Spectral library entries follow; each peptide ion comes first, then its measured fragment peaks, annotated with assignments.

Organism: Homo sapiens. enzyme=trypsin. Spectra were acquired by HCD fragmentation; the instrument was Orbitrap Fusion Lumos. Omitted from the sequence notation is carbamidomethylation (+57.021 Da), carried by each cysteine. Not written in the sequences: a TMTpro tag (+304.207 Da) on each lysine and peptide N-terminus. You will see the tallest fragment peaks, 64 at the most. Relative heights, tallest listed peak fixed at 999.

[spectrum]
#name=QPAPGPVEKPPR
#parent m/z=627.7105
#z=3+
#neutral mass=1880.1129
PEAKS
1. 110.071   74
2. 175.119   63 (y1+)
3. 178.406   999
4. 178.412   471
5. 178.416   56
6. 226.119   109 (internal APG)
7. 230.170   112
8. 305.215   116 (intact tag)
9. 323.225   74
10. 352.198   63 (y3-NH3+)
11. 369.224   165 (y3+)
12. 369.262   41
13. 388.288   57
14. 401.268   158 (y4++)
15. 405.279   132 (a1+)
16. 432.270   42
17. 433.273   745 (b1+)
18. 451.320   62
19. 530.325   40 (b2+)
20. 563.849   47 (y7++)
21. 573.368   49 (a3+)
22. 601.364   268 (b3+)
23. 622.038   51 (prec-NH3+++)
24. 640.886   512 (y9++)
25. 669.344   54
26. 676.404   61 (y10++)
27. 676.906   82 (y10++ M+1)
28. 693.390   96
29. 721.385   105
30. 724.932   433 (y11++)
31. 725.433   447 (y11++ M+1)
32. 755.438   64 (b5+)
33. 756.956   93 (b9++)
34. 801.526   65 (y4+)
35. 826.477   58
36. 852.481   48
37. 855.493   61
38. 860.495   233
39. 860.993   372
40. 861.496   435
41. 863.503   489
42. 912.549   55 (internal PGPVEK)
43. 1120.633   41
44. 1125.649   51
45. 1126.687   68 (y7+)
46. 1143.581   75
47. 1144.586   114
48. 1183.711   74 (y8+)
49. 1280.765   381 (y9+)
50. 1287.721   50
51. 1288.719   103
52. 1291.728   64
53. 1292.731   80
54. 1293.736   92
55. 1351.799   41 (y10+)
56. 1352.797   44 (y10+ M+1)
57. 1448.855   308 (y11+)
58. 1558.843   75
59. 1560.846   116
60. 1566.862   52
61. 1568.866   68
62. 1570.875   125
63. 1572.876   80
64. 1821.721   69
Chance of being right: 99%

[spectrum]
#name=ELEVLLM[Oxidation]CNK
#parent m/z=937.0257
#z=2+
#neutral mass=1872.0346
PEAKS
1. 178.406   346
2. 178.412   162
3. 230.170   100
4. 233.180   35
5. 305.214   76 (intact tag)
6. 388.288   53
7. 434.257   160 (b1+)
8. 451.320   97 (y1+)
9. 547.342   79 (b2+)
10. 565.363   72 (y2+)
11. 595.355   40
12. 610.018   212
13. 610.352   55
14. 642.369   154
15. 642.704   35
16. 674.720   66
17. 676.385   206 (b3+)
18. 725.394   87 (y3+)
19. 747.457   32 (a4+)
20. 775.453   198 (b4+)
21. 808.431   103 (y4-CH4SO+)
22. 847.516   52
23. 852.000   60
24. 863.502   55
25. 865.998   78
26. 872.429   32 (y4+)
27. 888.537   187 (b5+)
28. 897.021   41
29. 905.026   110 (prec-CH4SO++)
30. 905.528   150 (prec-CH4SO++ M+1)
31. 906.029   999
32. 921.515   65 (y5-CH4SO+)
33. 922.518   85
34. 929.021   32
35. 929.518   44
36. 930.515   46
37. 963.050   46
38. 985.511   36 (y5+)
39. 986.516   36 (y5+ M+1)
40. 987.515   43 (y5+ M+2)
41. 1001.621   112 (b6+)
42. 1002.624   115 (b6+ M+1)
43. 1011.577   43
44. 1034.599   47 (y6-CH4SO+)
45. 1035.602   65
46. 1036.602   67
47. 1084.658   39 (b7-CH4SO+)
48. 1085.661   47 (b7-CH4SO+ M+1)
49. 1100.598   40
50. 1134.670   49
51. 1260.699   59
52. 1264.715   32
53. 1377.794   45
54. 1581.883   38
55. 1632.892   34
56. 1648.915   89
57. 1649.913   170
58. 1653.922   138
59. 1654.926   170
60. 1655.928   202
61. 1713.911   85
62. 1717.920   53
63. 1718.921   77
64. 1719.926   95
Chance of being right: 99%

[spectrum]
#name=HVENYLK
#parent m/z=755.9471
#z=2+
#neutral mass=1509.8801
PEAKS
1. 110.071   52 (immonium H)
2. 136.076   45 (immonium Y)
3. 175.119   49
4. 178.405   670
5. 178.411   999
6. 199.788   48
7. 212.103   74
8. 213.086   56
9. 230.113   214
10. 230.170   345
11. 232.177   91
12. 233.180   110
13. 305.215   263 (intact tag)
14. 323.225   293
15. 348.257   98
16. 414.279   261 (a1+)
17. 420.240   48
18. 440.214   200
19. 440.283   172
20. 442.274   730 (b1+)
21. 451.321   474 (y1+)
22. 513.348   75 (a2+)
23. 529.346   76
24. 541.342   435 (b2+)
25. 564.405   312 (y2+)
26. 603.845   54
27. 626.355   56
28. 670.385   312 (b3+)
29. 682.900   47
30. 696.894   58
31. 727.468   199 (y3+)
32. 746.943   131 (prec-H2O++)
33. 747.437   146 (prec-NH3++)
34. 784.428   332 (b4+)
35. 815.441   47
36. 826.438   56
37. 841.511   267 (y4+)
38. 919.496   131 (a5+)
39. 929.691   54
40. 947.492   337 (b5+)
41. 952.547   46 (y5-H2O+)
42. 970.554   392 (y5+)
43. 1060.576   360 (b6+)
44. 1069.621   440 (y6+)
45. 1071.603   109
46. 1188.614   46
47. 1189.620   48
48. 1200.656   68
49. 1206.682   147
50. 1263.713   52
51. 1278.712   65
52. 1281.724   139
53. 1288.710   53
54. 1332.725   98
55. 1336.739   61
56. 1337.749   70
57. 1338.745   109
58. 1348.760   140
59. 1349.753   550
60. 1350.749   725
61. 1353.763   518
62. 1354.764   518
63. 1355.768   680
64. 1356.768   704
Chance of being right: 99%

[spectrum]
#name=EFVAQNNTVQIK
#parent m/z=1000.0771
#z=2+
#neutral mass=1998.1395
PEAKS
1. 110.665   12
2. 140.068   11
3. 163.783   11
4. 166.703   12
5. 173.969   13
6. 178.400   45
7. 178.404   426
8. 178.411   999
9. 178.416   59
10. 199.790   15
11. 230.170   45
12. 249.021   13
13. 263.189   11
14. 275.183   12
15. 305.214   36 (intact tag)
16. 434.257   64 (b1+)
17. 438.299   13
18. 451.320   152 (y1+)
19. 452.002   13
20. 486.901   11
21. 530.940   13
22. 553.331   21 (a2+)
23. 564.404   80 (y2+)
24. 581.325   97 (b2+)
25. 675.438   20 (y3-NH3+)
26. 680.395   108 (b3+)
27. 692.463   88 (y3+)
28. 742.922   18
29. 751.430   79 (b4+)
30. 791.533   17 (y4+)
31. 879.489   59 (b5+)
32. 892.577   26 (y5+)
33. 929.197   22
34. 991.074   26 (prec-H2O++)
35. 991.564   56 (prec-NH3++)
36. 993.532   48 (b6+)
37. 1006.622   31 (y6+)
38. 1107.576   29 (b7+)
39. 1120.666   36 (y7+)
40. 1208.626   42 (b8+)
41. 1248.724   29 (y8+)
42. 1289.681   33 (b9-H2O+)
43. 1307.689   72 (b9+)
44. 1319.761   29 (y9+)
45. 1435.749   67 (b10+)
46. 1548.835   21 (b11+)
47. 1565.900   20 (y11+)
48. 1821.073   21
49. 1821.271   28
50. 1821.992   17
51. 1827.009   21
52. 1838.017   24
53. 1839.007   35
54. 1842.020   30
55. 1843.028   42
56. 1844.022   53
57. 1881.932   16
58. 1886.530   22
Chance of being right: 99%

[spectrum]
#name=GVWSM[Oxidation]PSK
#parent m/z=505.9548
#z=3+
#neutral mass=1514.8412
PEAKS
1. 110.072   16
2. 125.071   29
3. 136.040   15
4. 153.066   137
5. 154.050   31
6. 157.097   41 (internal PS-CO)
7. 159.092   198 (immonium W)
8. 178.405   59
9. 178.412   54
10. 181.097   17
11. 185.092   22 (internal PS)
12. 187.087   56
13. 200.038   14
14. 217.064   30 (internal SM[Oxidation]-H2O)
15. 230.170   62
16. 233.180   27
17. 235.075   15 (internal SM[Oxidation])
18. 300.178   36
19. 305.215   52 (intact tag)
20. 310.199   14
21. 318.207   229 (y3++)
22. 324.196   31
23. 358.707   18
24. 359.725   36 (y4-CH4SO++)
25. 362.237   187 (b1+)
26. 388.289   31
27. 391.725   14 (y4++)
28. 394.236   16
29. 400.225   21
30. 432.225   20
31. 433.310   123 (a2+)
32. 451.321   285 (y1+)
33. 460.302   20
34. 461.305   564 (b2+)
35. 478.619   29
36. 484.622   105 (prec-CH4SO+++)
37. 518.327   26
38. 520.343   52 (y2-H2O+)
39. 530.327   29
40. 537.350   20
41. 538.353   426 (y2+)
42. 548.337   112
43. 586.346   18
44. 587.348   393
45. 603.394   20
46. 605.359   76
47. 617.395   63 (y3-H2O+)
48. 619.390   98 (a3+)
49. 634.403   40
50. 635.405   999 (y3+)
51. 645.863   22
52. 646.862   24
53. 647.384   299 (b3+)
54. 648.869   24
55. 649.371   30
56. 706.421   43 (a4+)
57. 715.404   21
58. 716.406   521 (b4-H2O+)
59. 734.416   294 (b4+)
60. 789.459   14
61. 799.443   27
62. 817.453   36 (b5-CH4SO+)
63. 863.440   22 (b5-H2O+)
64. 881.451   42 (b5+)
Chance of being right: 99%